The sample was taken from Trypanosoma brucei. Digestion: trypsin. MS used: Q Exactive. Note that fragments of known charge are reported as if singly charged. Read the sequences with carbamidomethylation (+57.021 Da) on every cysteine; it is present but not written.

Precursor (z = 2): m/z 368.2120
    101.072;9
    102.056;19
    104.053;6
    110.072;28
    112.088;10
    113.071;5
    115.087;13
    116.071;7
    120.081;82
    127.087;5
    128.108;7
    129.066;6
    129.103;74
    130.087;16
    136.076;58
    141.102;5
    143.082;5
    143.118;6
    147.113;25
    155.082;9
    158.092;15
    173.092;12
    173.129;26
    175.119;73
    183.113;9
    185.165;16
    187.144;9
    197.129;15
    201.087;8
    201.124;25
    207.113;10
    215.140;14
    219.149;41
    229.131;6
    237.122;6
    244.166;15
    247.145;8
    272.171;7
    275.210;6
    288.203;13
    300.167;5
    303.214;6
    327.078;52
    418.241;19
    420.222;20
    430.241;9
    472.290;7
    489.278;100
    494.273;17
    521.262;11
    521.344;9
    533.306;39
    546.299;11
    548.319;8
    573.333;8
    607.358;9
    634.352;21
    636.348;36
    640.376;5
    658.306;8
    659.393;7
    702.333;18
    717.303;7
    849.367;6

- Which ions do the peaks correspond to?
  y1 +R 175.119
y4 +TAA 418.241
y5 +A 489.278
y6 +F 636.348
b2 +VF 247.145
y1-NH3 158.092
b2-H2O 229.131
a2 219.149
immonium R-NH3 112.088
immonium F 120.081

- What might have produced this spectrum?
  VFATAAR
ID confidence: 95%

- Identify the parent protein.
  PH domain-containing protein (Tb03.48O8.360, Q582W2), residues 68 to 74.

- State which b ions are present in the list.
  b2.

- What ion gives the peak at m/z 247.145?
  That's b2 at m/z 247.145, in other words the first 2 residues (VF), charge 1+.